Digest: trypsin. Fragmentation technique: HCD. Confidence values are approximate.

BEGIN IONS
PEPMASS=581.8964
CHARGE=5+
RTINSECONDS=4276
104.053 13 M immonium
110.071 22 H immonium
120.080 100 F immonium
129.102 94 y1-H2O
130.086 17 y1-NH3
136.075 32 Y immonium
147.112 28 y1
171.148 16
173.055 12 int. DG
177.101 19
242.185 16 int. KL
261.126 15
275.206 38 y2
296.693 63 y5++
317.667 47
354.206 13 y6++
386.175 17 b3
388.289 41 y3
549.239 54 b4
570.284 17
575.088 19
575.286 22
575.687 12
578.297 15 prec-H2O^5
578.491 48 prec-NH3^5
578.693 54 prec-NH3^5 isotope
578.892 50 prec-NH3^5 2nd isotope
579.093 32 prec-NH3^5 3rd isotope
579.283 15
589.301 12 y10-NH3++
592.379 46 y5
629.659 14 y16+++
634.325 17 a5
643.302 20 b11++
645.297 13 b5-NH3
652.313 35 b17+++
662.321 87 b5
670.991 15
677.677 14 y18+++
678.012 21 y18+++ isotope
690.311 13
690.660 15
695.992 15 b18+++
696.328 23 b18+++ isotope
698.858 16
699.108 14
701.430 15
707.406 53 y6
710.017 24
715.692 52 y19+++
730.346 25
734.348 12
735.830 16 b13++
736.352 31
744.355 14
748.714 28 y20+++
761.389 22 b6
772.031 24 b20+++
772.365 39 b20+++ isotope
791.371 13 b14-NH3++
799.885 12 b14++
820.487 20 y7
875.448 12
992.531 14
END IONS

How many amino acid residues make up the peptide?
The peptide is 25 residues long.

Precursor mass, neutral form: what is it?
Result 2904.446 Da; calc: (m/z − 1.00728) × 5.

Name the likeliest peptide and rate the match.
NDRYIVNGSHEANKLQDMLDGFIKK [high, 99%]

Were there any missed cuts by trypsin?
Yes, 3; the enzyme did not cut after R3, K14 and K24.

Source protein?
Eukaryotic translation initiation factor 5 (EIF5, P55010), residues 71 to 95.

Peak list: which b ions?
b3, b4, b5, b6, b11, b13, b14, b17, b18 and b20.